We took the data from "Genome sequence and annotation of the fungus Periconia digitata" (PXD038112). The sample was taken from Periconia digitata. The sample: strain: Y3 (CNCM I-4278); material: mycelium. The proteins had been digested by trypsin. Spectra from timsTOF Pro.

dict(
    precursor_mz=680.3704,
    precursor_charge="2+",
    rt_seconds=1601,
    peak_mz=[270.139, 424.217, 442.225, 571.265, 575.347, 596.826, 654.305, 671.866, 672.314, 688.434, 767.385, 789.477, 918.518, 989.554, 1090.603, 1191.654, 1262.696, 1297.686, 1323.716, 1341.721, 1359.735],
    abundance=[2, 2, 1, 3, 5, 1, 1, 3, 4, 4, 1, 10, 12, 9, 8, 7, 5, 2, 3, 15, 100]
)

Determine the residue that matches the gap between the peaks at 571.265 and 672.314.
For a gap of 101.049, the match is threonine (T), with residue mass 101.048.

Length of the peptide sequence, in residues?
13 residues long.

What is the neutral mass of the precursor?
With 1.00728 as the proton mass, (m/z − 1.00728) × 2 = 1358.726 Da.

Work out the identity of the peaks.
575.35 y5 | 688.43 y6 +L | 789.48 y7 +T | 918.52 y8 +E | 989.55 y9 +A | 1090.60 y10 +T | 1191.65 y11 +T | 1262.70 y12 +A | 442.23 b5 | 571.27 b6 +E | 672.31 b7 +T | 424.22 b5-H2O | 654.31 b7-H2O | 767.39 b8-H2O | 671.87 prec-NH3 2+ | 1359.74 prec

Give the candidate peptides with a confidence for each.
PATTAETLSLVTR
Probability correct: 99%

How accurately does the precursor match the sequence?
Using the theoretical m/z of 680.3775, one obtains an error of -10.5 ppm.